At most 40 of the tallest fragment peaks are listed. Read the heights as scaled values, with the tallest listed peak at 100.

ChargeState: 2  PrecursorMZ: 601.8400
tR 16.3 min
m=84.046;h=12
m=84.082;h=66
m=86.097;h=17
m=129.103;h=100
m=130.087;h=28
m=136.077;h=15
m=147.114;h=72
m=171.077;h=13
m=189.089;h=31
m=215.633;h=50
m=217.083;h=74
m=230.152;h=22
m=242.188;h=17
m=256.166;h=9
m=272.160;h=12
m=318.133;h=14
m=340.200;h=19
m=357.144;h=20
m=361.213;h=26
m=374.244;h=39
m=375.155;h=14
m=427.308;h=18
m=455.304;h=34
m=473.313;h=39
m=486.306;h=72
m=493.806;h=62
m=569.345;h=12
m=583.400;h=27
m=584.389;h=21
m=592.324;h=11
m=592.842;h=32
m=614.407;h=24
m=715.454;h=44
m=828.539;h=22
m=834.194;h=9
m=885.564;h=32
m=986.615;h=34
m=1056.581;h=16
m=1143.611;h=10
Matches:
* TDTGLTKPNKK	0.99
PTMs: none | Cleavages seen: 7 of 10 | Species: Plasmodium falciparum | Measured neutral mass: 1201.665 Da | Order not shown by the fragments: T1-D2, P8-K10
Fragment annotation: y1-H2O = 129.103, b2 = 217.083, y1 = 147.114, y4 = 486.306, Imm-K-NH3 = 84.082, y9++ = 493.806, y6 = 715.454, y9 = 986.615, y8 = 885.564, precursor-H2O++ = 592.842, a2 = 189.089, y1-NH3 = 130.087, y5 = 614.407, y7 = 828.539, int. TK = 230.152, b4-H2O = 357.144, int. KPN = 340.200, Imm-L/I = 86.097, b10 = 1056.581, b4 = 375.155, b3 = 318.133

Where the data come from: The specimen is from Plasmodium falciparum 3D7. Sample conditions: strain: 3D7. Proteolysis: trypsin. Measured on Q Exactive HF-X (HCD).